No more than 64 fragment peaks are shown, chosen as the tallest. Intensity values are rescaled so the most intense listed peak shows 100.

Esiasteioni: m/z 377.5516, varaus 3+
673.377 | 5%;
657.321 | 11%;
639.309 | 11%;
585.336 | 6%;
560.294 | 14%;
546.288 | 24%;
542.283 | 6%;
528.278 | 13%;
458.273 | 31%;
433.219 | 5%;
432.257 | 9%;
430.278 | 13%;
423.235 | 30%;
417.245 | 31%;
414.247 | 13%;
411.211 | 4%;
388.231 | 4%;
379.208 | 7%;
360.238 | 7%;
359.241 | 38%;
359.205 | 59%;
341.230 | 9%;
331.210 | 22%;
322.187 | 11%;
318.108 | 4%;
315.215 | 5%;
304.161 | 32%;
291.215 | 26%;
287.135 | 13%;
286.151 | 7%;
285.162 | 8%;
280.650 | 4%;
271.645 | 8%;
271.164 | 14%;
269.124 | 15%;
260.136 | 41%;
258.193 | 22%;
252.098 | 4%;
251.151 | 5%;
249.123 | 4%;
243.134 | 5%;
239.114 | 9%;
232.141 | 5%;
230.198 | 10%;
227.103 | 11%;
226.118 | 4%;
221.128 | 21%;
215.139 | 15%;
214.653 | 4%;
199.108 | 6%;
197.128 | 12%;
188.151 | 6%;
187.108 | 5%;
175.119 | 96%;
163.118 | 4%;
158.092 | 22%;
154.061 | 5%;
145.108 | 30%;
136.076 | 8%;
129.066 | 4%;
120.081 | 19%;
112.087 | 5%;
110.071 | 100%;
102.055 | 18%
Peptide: [+144.1021]-DVVLHTFR, secure
Modifications: an iTRAQ 4-plex tag on the N-terminus | Elemental formula: C49[13C]3H83N14[15N]O13 | Calculated mass: 1129.6366 Da | Error: -3.2 ppm | Explained intensity: 55% | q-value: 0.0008 | Protein: Haloacid dehalogenase-like hydrolase domain-containing protein 3 (Hdhd3, Q9CYW4) | Protein positions: 77-84 | Residues the ladder does not order: none
Fragment matches:
- 110.071: imm. H
- 175.119: y1
- 359.205: b2
- 260.136: b1
- 458.273: b3
- 423.235: y3
- 145.108: whole tag
- 331.210: a2
- 158.092: y1-NH3
- 221.128: int(TF-CO)
- 120.081: imm. F
- 560.294: y4
- 430.278: a3
- 322.187: y2
- 239.114: int(HT)
- 271.645: y4-H2O(2+)
- 542.283: y4-H2O
- 112.087: imm. R-NH3
- 232.141: a1
- 673.377: y5
- 251.151: int(LH)
- 280.650: y4(2+)
- 249.123: int(TF)

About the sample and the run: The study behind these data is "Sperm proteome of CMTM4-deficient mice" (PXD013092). Sample species: Mus musculus. Sample details: material: sperm; itraq mix: Cmtm4 knockout and wild type. Digestion of the proteins employed trypsin. MS/MS acquired on Q Exactive.